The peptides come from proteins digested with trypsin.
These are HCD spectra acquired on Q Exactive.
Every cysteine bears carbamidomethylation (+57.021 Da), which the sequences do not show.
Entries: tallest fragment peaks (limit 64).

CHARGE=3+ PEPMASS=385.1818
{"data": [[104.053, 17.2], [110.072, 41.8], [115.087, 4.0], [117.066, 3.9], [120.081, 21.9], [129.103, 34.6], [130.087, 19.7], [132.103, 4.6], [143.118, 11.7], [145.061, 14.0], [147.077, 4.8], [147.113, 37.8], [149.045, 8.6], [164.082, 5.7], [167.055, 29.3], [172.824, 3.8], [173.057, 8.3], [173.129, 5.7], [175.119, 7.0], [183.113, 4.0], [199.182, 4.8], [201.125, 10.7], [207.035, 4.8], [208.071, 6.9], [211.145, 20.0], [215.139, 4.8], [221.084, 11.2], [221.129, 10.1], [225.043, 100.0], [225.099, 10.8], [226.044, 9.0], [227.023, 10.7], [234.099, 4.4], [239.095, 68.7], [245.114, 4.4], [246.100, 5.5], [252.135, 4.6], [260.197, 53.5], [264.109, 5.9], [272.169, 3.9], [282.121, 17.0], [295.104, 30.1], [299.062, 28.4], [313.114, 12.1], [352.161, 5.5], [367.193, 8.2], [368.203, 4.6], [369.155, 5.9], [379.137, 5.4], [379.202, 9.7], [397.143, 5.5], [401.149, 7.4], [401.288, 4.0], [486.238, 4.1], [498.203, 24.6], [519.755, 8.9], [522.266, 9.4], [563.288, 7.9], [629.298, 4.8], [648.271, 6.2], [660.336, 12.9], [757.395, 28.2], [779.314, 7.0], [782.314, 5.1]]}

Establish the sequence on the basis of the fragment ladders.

The precursor ion at m/z 385.1818 carries charge 3+, so its neutral mass is 1152.524 Da.

y ladder, starting at 19.018 for water plus a proton, read from the C-terminus:
y1 147.113: +128.095 = K
y2 260.197: +113.084 = L/I
y? 563.288: +303.091 = a gap, left open
y? 660.336: +97.048 = P
y? 757.395: +97.059 = P
From: last y ion; to: whole peptide (MH+); difference: 396.14 = a gap, left open

b ladder as read from the N-terminus, with a proton (1.007) as the base:
b2 173.057: +172.050 = a gap that fits D + G (order open)
b4 397.143: +224.086 = a gap that fits H + S (order open)
b? 648.271: +251.128 = a gap, left open
b? 779.314: +131.043 = M
Gap from the last b ion to MH+ - H2O: 356.21 = a gap, left open

Across the two ladders, b 648.271 to the complement of y 563.288: 57.02 = G
Across the two ladders, b 779.314 to the complement of y 260.197: 115.03 = D

Together the steps give {172.050}{224.086}PPGMDLK, with each open stretch written as its mass. L = Leu or Ile.

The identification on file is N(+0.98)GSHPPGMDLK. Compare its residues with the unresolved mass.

- N(+0.98)G: calculated 172.048, observed 172.050
- SH: calculated 224.091, observed 224.086
The peptide's calculated mass is 1152.523 Da.

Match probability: 0.99
Assignments:
104.053,immonium M
110.072,immonium H
129.103,y1-H2O
130.087,y1-NH3
145.061,a2
147.113,y1
173.057,b2
252.135,int PPG
260.197,y2
264.109,int GSH-H2O
282.121,int GSH
369.155,a4
379.137,b4-H2O
379.202,y7^2
397.143,b4
401.149,int PGMD
498.203,int PPGMD
519.755,y10^2
563.288,y5
648.271,b7
660.336,y6
757.395,y7
779.314,b8